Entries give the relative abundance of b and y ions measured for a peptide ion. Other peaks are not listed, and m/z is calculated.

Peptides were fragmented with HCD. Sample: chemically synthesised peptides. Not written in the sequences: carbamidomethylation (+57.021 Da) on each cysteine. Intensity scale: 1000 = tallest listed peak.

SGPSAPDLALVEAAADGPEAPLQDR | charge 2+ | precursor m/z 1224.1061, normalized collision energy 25
175.119 / 122 "y1"
242.114 / 21 "b3"
290.146 / 131 "y2"
329.146 / 44 "b4"
400.183 / 402 "b5"
418.204 / 120 "y3"
531.289 / 23 "y4"
612.262 / 47 "b7"
628.341 / 974 "y5"
699.378 / 299 "y6"
725.346 / 223 "b8"
796.384 / 281 "b9"
828.421 / 30 "y7"
909.468 / 319 "b10"
925.474 / 288 "y8"
982.495 / 1000 "y9"
1008.536 / 377 "b11"
1024.518 / 619 "y20++"
1060.037 / 38 "y21++"
1097.522 / 452 "y10"
1137.579 / 190 "b12"
1152.079 / 169 "y23++"
1168.559 / 595 "y11"
1180.590 / 31 "y24++"
1208.616 / 181 "b13"
1239.596 / 467 "y12"
1279.653 / 161 "b14"
1310.634 / 431 "y13"
1350.690 / 182 "b15"
1439.676 / 704 "y14"
1465.717 / 207 "b16"
1522.738 / 33 "b17"
1538.745 / 394 "y15"
1651.829 / 246 "y16"
1722.866 / 173 "y17"
1748.834 / 25 "b19"
1835.950 / 54 "y18"

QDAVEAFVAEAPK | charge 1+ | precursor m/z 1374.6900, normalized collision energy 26
315.203 / 130 "y3"
515.282 / 439 "y5"
543.241 / 173 "b5"
614.278 / 217 "b6"
761.346 / 436 "b7"
860.415 / 470 "b8"
931.452 / 390 "b9"
1060.495 / 549 "b10"
1131.532 / 1000 "b11"

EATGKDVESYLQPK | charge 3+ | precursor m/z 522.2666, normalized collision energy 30
147.113 / 71 "y1"
201.087 / 82 "b2"
243.158 / 28 "y4++"
244.166 / 1000 "y2"
324.689 / 78 "y5++"
368.205 / 37 "y6++"
372.224 / 245 "y3"
485.308 / 631 "y4"
603.822 / 60 "y10++"
632.333 / 140 "y11++"
648.372 / 382 "y5"
682.856 / 260 "y12++"
701.346 / 30 "b7"
718.375 / 91 "y13++"
735.404 / 933 "y6"
830.389 / 14 "b8"
864.446 / 205 "y7"
963.515 / 62 "y8"
1078.542 / 66 "y9"

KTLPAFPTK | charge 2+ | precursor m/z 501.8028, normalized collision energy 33
147.113 / 178 "y1"
230.150 / 112 "b2"
248.160 / 119 "y2"
330.689 / 76 "y6++"
343.234 / 86 "b3"
345.213 / 1000 "y3"
387.231 / 8 "y7++"
492.282 / 253 "y4"
511.324 / 33 "b5"
563.319 / 73 "y5"
658.392 / 115 "b6"
660.372 / 999 "y6"
755.445 / 34 "b7"
773.456 / 303 "y7"
856.493 / 65 "b8"
874.503 / 314 "y8"

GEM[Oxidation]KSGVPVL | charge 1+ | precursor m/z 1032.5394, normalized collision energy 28
187.071 / 65 "b2"
328.223 / 158 "y3"
334.107 / 265 "b3"
462.202 / 92 "b4"
549.234 / 144 "b5"
606.255 / 274 "b6"
699.440 / 89 "y7"
705.324 / 1000 "b7"
901.445 / 193 "b9"

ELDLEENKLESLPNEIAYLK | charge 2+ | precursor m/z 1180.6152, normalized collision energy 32
147.113 / 220 "y1"
243.134 / 135 "b2"
260.197 / 354 "y2"
358.161 / 478 "b3"
423.260 / 472 "y3"
471.245 / 129 "b4"
494.297 / 569 "y4"
600.288 / 192 "b5"
607.381 / 217 "y5"
707.359 / 49 "b12++"
729.330 / 154 "b6"
736.424 / 50 "y6"
759.432 / 29 "y13++"
812.907 / 24 "b14++"
816.454 / 36 "y14++"
843.373 / 83 "b7"
850.467 / 43 "y7"
877.428 / 134 "b15++"
880.975 / 53 "y15++"
933.970 / 11 "b16++"
945.496 / 40 "y16++"
947.520 / 1000 "y8"
969.489 / 18 "b17++"
971.468 / 88 "b8"
1002.038 / 102 "y17++"
1059.552 / 53 "y18++"
1060.604 / 196 "y9"
1084.552 / 246 "b9"
1116.094 / 11 "y19++"
1147.636 / 324 "y10"
1213.595 / 197 "b10"
1276.678 / 338 "y11"
1300.627 / 74 "b11"
1389.762 / 315 "y12"
1413.711 / 256 "b12"
1517.857 / 105 "y13"
1631.900 / 84 "y14"
1753.849 / 27 "b15"
1760.943 / 56 "y15"
1889.985 / 29 "y16"
1937.970 / 23 "b17"

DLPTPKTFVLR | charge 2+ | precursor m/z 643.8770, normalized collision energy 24
175.119 / 35 "y1"
229.118 / 73 "b2"
288.203 / 5 "y2"
326.171 / 33 "b3"
427.219 / 31 "b4"
430.771 / 132 "y7++"
481.295 / 21 "y8++"
529.821 / 1000 "y9++"
534.340 / 9 "y4"
586.364 / 466 "y10++"
763.482 / 6 "y6"
860.535 / 320 "y7"
961.583 / 73 "y8"
1058.636 / 201 "y9"
1112.635 / 8 "b10"